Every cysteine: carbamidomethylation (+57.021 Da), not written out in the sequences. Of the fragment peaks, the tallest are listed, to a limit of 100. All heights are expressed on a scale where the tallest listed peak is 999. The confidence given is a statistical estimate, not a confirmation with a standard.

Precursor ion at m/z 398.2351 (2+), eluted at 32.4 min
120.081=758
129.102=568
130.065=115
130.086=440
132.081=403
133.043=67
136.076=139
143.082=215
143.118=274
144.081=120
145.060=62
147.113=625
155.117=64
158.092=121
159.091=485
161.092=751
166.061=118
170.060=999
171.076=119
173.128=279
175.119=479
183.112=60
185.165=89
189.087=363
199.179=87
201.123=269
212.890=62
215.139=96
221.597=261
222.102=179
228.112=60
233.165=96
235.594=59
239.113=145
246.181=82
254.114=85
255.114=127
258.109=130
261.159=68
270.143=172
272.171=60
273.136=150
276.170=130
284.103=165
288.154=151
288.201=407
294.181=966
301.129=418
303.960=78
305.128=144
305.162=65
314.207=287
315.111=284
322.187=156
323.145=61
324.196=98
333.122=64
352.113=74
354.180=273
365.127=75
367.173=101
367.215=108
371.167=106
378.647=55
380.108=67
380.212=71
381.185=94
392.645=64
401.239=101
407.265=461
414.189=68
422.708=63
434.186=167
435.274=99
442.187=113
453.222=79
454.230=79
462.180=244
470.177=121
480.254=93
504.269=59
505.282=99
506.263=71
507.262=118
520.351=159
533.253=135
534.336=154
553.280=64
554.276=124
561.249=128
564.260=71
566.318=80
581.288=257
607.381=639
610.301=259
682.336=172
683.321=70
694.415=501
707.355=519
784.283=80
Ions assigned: {"294.181": "y2", "120.081": "imm F", "161.092": "a2", "607.381": "y5", "147.113": "y1", "129.102": "y1-18", "694.415": "y6", "407.265": "y3", "130.086": "y1-17", "189.087": "b2", "314.207": "internal SII", "270.143": "internal SSI-18", "520.351": "y4", "288.154": "internal SSI", "258.109": "b3-18", "276.170": "y2-18", "171.076": "b2-18", "401.239": "internal SSII"}
Rank 1: TSSIIFK [99%]
Modifications: none
Molecular formula: C37H62N8O11
Error: +2.3 ppm
Intensity explained: 37%
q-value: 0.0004
Taxon: Homo sapiens
Measured neutral mass: 794.456 Da

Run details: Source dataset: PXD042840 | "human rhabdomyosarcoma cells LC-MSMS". The sample derives from Homo sapiens. The sample: strain: RD cell line; EV-A71 strain H; material: cells; medium: DMEM with 2% FBS; treatment: EV-A71 infection + Pien Tze Huang; dose: 20 µg/mL Pien Tze Huang; MOI 0.01; time: 24 h. The proteins had been digested by trypsin. Instrument: Q Exactive HF; fragmentation: HCD.